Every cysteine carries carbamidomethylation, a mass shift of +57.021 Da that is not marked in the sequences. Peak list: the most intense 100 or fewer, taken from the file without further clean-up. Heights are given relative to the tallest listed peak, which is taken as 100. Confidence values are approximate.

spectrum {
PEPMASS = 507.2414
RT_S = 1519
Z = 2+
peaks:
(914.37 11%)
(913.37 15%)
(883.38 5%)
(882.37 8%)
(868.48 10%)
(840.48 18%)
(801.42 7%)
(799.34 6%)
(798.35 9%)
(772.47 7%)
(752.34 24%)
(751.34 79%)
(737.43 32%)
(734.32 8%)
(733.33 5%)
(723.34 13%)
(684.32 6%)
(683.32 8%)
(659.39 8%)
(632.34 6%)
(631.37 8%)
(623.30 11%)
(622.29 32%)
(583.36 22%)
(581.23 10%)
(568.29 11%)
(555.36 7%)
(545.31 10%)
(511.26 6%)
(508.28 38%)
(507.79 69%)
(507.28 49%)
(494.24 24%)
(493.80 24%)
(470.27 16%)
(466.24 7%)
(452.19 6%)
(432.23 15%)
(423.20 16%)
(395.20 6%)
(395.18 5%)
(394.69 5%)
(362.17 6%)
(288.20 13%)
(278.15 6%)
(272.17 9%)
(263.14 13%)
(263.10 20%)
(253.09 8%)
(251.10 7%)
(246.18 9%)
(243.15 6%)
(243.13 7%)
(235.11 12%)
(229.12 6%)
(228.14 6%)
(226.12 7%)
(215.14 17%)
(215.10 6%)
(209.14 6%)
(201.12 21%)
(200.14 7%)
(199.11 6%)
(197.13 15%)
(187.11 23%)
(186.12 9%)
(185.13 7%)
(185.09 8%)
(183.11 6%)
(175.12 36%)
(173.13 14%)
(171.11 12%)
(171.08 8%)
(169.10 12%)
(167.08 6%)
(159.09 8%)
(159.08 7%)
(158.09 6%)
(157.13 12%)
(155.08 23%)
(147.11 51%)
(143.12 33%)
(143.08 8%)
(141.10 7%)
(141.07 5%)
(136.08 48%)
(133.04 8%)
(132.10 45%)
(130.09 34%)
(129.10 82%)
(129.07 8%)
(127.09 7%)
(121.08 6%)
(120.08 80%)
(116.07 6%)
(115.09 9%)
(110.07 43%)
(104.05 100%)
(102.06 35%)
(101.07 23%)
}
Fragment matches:
132.10  y1
263.14  y2
171.11  b2
423.20  b4
494.24  b5
622.29  b6
751.34  b7
882.37  b8
733.33  b7-H2O
143.12  a2
395.20  a4
466.24  a5
723.34  a7
452.19  DHAQ internal
101.07  Q immonium
102.06  E immonium
104.05  M immonium
110.07  H immonium
623.30  b6 13C
752.34  b7 13C
883.38  b8 13C
Rank 1: AVDHAQEML
Match confidence: secure, 99%
Modified residues: none | Molecular formula: C42H68N12O15S | Monoisotopic mass: 1012.4648 Da | Precursor mass error: +3.4 ppm | Matched intensity: 31% | Backbone bonds with an ion: 6 of 8 | Source protein: Tetraspanin (LOC116305692, A0A6P8IWL4) | Position in protein: 138-146 | Peptide ends: one end was not made by the enzyme | Order taken from the database: A1-V2, D3-H4

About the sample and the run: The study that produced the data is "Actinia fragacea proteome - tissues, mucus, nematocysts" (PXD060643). The sample was obtained from Actinia fragacea. The sample: extract: SDT buffer protein extract, trypsin digest. Digestion enzyme: trypsin. Spectra were recorded on Q Exactive HF using HCD fragmentation.